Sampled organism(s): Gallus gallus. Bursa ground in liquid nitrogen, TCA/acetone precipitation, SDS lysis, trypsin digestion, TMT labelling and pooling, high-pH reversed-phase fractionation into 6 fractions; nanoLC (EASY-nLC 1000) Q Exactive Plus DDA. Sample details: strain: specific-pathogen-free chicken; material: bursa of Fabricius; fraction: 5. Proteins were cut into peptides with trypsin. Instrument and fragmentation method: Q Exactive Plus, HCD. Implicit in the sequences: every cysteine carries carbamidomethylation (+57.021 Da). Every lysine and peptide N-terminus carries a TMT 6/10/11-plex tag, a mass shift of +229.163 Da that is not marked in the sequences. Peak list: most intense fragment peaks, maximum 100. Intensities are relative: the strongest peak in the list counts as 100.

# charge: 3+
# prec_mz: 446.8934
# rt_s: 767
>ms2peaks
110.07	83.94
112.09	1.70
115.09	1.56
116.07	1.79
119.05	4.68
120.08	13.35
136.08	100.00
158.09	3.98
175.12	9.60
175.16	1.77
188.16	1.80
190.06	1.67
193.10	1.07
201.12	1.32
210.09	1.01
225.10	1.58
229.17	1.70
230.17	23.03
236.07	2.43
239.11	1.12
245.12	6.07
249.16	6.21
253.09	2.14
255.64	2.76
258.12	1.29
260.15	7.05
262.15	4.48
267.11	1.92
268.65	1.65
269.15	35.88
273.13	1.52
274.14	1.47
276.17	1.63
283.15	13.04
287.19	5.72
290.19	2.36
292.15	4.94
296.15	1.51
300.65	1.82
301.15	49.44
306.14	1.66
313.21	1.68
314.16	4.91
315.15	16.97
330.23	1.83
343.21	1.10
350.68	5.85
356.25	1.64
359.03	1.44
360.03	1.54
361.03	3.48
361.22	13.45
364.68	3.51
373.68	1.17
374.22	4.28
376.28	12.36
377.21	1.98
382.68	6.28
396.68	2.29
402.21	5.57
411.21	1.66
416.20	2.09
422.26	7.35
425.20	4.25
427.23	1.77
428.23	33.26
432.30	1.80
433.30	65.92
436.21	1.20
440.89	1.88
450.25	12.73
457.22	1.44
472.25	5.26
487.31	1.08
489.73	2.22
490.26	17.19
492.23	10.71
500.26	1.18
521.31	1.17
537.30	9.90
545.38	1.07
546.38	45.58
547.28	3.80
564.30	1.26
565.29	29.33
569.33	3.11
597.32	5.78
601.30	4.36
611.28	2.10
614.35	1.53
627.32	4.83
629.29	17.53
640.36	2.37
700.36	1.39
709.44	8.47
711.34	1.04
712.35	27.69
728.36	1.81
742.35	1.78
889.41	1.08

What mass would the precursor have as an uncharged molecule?
A neutral mass of 1337.658 Da follows from (m/z − 1.00728) × 3.

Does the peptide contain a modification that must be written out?
No, none to report.

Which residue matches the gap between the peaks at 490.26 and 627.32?
Difference 137.06, in line with histidine (H) (residue mass 137.06).

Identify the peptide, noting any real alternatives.
GYFDHEVSR
Confidence: 99%

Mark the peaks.
y1+ = 175.12, y2+ = 262.15, y3+ = 361.22, y4+ = 490.26, y5+ = 627.32, y5++ = 314.16, y6+ = 742.35, y7+ = 889.41, b1+ = 287.19, b2+ = 450.25, b3+ = 597.32, b4+ = 712.35, b5++ = 425.20, b6++ = 489.73, y1-NH3+ = 158.09, y2-NH3+ = 245.12, y3-H2O+ = 343.21, y4-H2O+ = 472.25, y7-H2O++ = 436.21, b5-H2O++ = 416.20, a2+ = 422.26, a3+ = 569.33, parent-H2O+++ = 440.89, int(DH-CO) = 225.10, int(HE-CO) = 239.11, int(DH) = 253.09, int(HE) = 267.11, H immonium = 110.07, R-NH3 immonium = 112.09, F immonium = 120.08, Y immonium = 136.08, whole tag = 230.17

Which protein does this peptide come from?
Epiplakin 1 (LOC121109863, A0A8V0XU44), residues 2413 to 2421.

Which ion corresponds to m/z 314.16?
Assignment for m/z 314.16: y5++, i.e. the last 5 residues (HEVSR), charge 2+.

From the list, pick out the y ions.
y1, y2, y3, y4, y5, y6 and y7.

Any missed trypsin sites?
It has none.